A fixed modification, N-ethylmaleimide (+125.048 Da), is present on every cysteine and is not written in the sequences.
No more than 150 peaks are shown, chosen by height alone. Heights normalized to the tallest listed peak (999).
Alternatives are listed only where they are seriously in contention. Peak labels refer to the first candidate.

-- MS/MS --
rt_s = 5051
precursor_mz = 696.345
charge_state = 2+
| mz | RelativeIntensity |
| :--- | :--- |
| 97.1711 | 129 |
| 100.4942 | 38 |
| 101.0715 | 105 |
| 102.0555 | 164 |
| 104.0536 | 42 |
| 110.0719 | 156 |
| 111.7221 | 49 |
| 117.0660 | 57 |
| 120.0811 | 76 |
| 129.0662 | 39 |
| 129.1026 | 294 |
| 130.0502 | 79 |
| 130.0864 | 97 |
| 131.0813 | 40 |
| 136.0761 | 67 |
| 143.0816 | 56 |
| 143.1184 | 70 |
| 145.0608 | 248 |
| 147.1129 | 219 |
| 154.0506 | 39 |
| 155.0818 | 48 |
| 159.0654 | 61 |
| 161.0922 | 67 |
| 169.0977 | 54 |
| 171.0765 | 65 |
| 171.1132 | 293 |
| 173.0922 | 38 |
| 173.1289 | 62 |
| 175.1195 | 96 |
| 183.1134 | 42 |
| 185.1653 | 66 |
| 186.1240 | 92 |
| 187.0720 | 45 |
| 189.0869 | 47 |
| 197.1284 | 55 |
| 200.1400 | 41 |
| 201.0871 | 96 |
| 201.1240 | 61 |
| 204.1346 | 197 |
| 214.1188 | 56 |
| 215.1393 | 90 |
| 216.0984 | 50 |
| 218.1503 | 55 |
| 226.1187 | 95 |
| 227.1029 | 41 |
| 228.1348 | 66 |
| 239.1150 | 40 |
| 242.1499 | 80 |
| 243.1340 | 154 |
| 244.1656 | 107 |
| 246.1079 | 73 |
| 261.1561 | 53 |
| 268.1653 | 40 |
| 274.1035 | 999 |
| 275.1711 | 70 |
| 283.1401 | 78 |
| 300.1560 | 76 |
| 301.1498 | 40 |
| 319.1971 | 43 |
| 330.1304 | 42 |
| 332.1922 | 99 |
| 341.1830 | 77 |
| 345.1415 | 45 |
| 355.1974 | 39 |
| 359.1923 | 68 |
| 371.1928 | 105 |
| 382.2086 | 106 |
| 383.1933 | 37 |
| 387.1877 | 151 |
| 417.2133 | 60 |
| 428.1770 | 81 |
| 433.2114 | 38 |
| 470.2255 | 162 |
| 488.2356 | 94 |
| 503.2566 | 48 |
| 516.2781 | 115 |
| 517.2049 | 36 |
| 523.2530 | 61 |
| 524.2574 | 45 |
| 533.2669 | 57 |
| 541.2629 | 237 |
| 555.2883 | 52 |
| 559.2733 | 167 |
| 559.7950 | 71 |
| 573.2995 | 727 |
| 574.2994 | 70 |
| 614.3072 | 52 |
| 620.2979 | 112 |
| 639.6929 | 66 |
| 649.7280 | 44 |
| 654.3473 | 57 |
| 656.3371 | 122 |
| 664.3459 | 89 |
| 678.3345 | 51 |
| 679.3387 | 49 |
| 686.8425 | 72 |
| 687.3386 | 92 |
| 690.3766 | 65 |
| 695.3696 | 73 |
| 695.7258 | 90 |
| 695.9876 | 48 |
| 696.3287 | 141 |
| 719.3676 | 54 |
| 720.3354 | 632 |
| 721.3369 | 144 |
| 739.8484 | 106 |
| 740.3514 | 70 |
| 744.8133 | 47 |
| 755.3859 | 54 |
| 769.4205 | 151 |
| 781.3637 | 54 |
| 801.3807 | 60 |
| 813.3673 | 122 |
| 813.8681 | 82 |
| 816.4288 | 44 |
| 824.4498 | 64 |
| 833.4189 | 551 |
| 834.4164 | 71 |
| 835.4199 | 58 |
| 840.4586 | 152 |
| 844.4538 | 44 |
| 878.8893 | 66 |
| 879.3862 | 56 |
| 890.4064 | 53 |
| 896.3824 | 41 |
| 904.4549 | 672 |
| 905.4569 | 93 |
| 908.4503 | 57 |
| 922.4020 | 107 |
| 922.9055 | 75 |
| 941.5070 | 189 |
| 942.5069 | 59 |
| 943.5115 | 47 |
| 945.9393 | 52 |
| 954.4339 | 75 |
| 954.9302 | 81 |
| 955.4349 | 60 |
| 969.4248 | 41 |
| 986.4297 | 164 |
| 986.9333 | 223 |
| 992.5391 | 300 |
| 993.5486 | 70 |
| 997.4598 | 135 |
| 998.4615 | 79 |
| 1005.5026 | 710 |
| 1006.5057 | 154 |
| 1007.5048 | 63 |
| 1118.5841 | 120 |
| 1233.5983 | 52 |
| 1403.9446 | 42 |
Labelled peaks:
mz,ion
147.1129,y(1) +K
204.1346,y(2) +G
275.1711,y(3) +A
332.1922,y(4) +G
516.2781,y(6) +PS
573.2995,y(7) +G
720.3354,y(8) +M(+15.99)
833.4189,y(9) +I
417.2133,y(9)++
904.4549,y(10) +A
1005.5026,y(11) +T
503.2566,y(11)++
1118.5841,y(12) +L
559.7950,y(12)++
145.0608,b(2) +SG
274.1035,b(3) +E
387.1877,b(4) +L
488.2356,b(5) +T
559.2733,b(6) +A
129.1026,y(1)-H2O
130.0864,y(1)-NH3
186.1240,y(2)-H2O
555.2883,y(7)-H2O
656.3371,y(8)-CH4SO
769.4205,y(9)-CH4SO
840.4586,y(10)-CH4SO
941.5070,y(11)-CH4SO
470.2255,b(5)-H2O
541.2629,b(6)-H2O
654.3473,b(7)-H2O
801.3807,b(8)-H2O
117.0660,a(2)
246.1079,a(3)
359.1923,a(4)
664.3459,parent-CH4SO++
687.3386,parent-H2O++
101.0715,int(GA-CO)
129.0662,int(GA)
155.0818,int(GP)
173.0922,int(TA)
187.0720,int(GE)
197.1284,int(LT-H2O)
215.1393,int(LT)
216.0984,int(SGA)
243.1340,int(EL)
300.1560,int(GEL)
433.2114,int(TAIM(+15.99))
102.0555,imm. E
104.0536,imm. M
574.2994,y(7) iso1
721.3369,y(8) iso1
834.4164,y(9) iso1
835.4199,y(9) iso2
905.4569,y(10) iso1
942.5069,y(11)-CH4SO iso1
943.5115,y(11)-CH4SO iso2
1006.5057,y(11) iso1
1007.5048,y(11) iso2
Possible sequences:
* SGELTAIM(+15.99)GPSGAGK, 0.99
Modifications: oxidation on M8 | Chemical formula: C57H98N16O22S | Theoretical neutral mass: 1390.6762 Da | Bonds covered: 12 of 14 | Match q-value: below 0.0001 | Neutral mass: 1390.675 Da | Residues the ladder does not order: S1-G2, P10-S11

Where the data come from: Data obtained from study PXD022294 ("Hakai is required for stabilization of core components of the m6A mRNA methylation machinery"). The sample was sourced from Drosophila melanogaster. Enzyme: trypsin. Spectra were recorded on Q Exactive Plus using HCD fragmentation.